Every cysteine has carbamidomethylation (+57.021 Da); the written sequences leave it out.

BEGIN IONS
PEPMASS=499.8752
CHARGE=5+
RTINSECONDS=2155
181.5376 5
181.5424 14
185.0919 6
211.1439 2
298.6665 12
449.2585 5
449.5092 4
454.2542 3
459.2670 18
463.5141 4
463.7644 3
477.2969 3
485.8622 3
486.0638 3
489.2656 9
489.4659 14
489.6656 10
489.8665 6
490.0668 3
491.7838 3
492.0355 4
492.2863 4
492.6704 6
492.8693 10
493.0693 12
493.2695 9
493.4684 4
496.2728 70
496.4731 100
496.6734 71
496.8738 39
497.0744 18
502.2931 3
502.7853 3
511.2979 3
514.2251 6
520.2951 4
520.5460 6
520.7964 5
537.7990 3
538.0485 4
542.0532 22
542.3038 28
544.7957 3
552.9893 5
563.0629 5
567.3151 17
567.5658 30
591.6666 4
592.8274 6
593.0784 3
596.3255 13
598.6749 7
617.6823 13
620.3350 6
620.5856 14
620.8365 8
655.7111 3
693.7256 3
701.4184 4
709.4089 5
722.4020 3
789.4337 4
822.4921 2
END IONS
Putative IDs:
#1 [-17.0265]-QTTSNLGHLNKPSIQALIHGLNR [possible]
Precursor neutral mass: 2494.340 Da
Annotation: 185.09 = a2, 298.67 = y5²⁺, 459.27 = y4, 496.27 = p-H2O⁵⁺, 496.47 = p-NH3⁵⁺, 496.67 = p-NH3⁵⁺ isotope, 496.87 = p-NH3⁵⁺ 2nd isotope, 497.07 = p-NH3⁵⁺ 3rd isotope, 502.79 = y9-NH3²⁺, 511.30 = y9²⁺, 596.33 = y5, 709.41 = y6, 822.49 = y7

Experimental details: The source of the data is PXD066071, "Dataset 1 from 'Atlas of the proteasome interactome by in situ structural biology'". This one is from Homo sapiens. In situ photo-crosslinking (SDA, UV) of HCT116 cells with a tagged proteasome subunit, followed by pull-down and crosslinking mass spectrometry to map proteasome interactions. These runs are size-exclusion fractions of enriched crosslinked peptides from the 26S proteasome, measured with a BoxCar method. Experimental condition: treatment: in situ SDA crosslinking with UV; fraction: SEC fraction 7. The protease used was trypsin. Mass spectrometer used: Orbitrap Eclipse.